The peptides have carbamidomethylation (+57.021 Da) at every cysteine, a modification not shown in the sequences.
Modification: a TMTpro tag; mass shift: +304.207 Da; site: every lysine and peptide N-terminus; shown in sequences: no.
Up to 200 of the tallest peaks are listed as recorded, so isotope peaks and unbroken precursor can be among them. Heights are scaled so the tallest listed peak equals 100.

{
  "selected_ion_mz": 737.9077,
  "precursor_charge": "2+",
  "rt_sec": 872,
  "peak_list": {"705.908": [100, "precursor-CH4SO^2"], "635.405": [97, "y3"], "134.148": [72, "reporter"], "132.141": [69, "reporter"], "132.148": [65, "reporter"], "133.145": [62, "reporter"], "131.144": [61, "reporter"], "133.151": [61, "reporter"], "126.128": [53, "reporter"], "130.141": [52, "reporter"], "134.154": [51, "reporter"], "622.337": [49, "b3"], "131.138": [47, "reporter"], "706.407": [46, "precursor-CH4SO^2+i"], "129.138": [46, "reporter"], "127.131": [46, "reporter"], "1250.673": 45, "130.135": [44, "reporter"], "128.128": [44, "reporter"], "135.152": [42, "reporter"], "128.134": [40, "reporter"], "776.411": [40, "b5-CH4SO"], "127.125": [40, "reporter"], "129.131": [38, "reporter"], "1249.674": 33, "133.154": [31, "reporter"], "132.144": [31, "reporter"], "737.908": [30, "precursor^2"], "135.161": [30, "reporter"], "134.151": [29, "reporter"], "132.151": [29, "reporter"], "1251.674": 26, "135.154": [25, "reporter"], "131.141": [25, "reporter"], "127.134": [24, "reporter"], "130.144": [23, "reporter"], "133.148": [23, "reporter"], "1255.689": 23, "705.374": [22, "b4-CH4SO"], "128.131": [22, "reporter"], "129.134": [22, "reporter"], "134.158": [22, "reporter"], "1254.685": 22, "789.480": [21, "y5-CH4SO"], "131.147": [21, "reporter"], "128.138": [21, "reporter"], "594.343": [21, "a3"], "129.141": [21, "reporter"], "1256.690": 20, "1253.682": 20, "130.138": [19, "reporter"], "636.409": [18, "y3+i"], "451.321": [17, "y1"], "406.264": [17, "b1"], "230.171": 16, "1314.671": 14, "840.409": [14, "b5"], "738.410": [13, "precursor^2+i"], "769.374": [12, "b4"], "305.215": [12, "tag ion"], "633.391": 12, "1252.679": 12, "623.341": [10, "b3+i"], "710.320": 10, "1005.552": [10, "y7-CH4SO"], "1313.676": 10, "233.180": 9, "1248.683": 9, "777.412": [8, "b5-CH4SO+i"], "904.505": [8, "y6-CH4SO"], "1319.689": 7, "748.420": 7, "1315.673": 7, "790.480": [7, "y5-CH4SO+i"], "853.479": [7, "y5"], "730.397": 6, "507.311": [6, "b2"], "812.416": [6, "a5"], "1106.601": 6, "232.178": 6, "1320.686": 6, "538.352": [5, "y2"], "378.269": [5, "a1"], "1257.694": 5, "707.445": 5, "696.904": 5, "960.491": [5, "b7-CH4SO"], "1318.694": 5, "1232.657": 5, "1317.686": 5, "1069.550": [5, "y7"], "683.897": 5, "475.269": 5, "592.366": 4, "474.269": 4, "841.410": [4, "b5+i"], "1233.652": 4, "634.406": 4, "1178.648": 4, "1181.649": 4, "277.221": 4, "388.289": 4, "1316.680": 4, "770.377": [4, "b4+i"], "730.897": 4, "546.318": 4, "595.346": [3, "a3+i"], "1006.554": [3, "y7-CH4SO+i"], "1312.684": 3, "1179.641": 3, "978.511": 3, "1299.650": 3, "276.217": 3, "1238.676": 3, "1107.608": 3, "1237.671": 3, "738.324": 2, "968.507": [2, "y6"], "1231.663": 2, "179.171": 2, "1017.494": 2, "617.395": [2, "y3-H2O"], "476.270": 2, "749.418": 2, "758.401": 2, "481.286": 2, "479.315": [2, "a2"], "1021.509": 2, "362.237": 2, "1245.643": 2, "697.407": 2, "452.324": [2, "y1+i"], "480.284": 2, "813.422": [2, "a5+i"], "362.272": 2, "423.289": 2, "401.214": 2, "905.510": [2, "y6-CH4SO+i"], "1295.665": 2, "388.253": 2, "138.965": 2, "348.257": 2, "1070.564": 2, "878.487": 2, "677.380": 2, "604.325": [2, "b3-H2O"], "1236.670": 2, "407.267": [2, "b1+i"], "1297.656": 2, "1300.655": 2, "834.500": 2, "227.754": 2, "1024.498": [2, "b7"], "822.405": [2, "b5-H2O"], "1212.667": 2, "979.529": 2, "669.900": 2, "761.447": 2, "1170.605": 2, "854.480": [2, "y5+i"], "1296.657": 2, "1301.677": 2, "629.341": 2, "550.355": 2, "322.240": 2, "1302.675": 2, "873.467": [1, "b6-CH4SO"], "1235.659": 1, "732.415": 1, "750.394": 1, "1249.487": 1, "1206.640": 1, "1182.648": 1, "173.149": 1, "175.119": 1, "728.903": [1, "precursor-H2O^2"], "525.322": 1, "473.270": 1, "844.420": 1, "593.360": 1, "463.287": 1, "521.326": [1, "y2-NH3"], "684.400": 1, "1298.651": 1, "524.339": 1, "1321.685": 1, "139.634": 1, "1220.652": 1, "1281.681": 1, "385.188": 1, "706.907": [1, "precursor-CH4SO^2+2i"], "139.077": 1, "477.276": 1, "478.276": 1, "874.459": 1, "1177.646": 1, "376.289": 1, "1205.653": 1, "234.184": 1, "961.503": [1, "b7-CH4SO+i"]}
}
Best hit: TTDM[Oxidation]APSK
Estimated probability: 99%
Modifications: oxidation on M4
Mass error: +1.0 ppm
Explained intensity: 79%
Bond coverage: 7 of 7
Source protein: Microtubule-associated protein 4 (MAP4, P27816)
Species: Homo sapiens
Measured neutral mass: 1473.801 Da

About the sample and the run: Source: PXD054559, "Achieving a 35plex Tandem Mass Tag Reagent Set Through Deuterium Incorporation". Taxonomy: Homo sapiens. Recorded for this sample: material: cells. Digestion protease: trypsin. The technique used to fragment the peptides was HCD.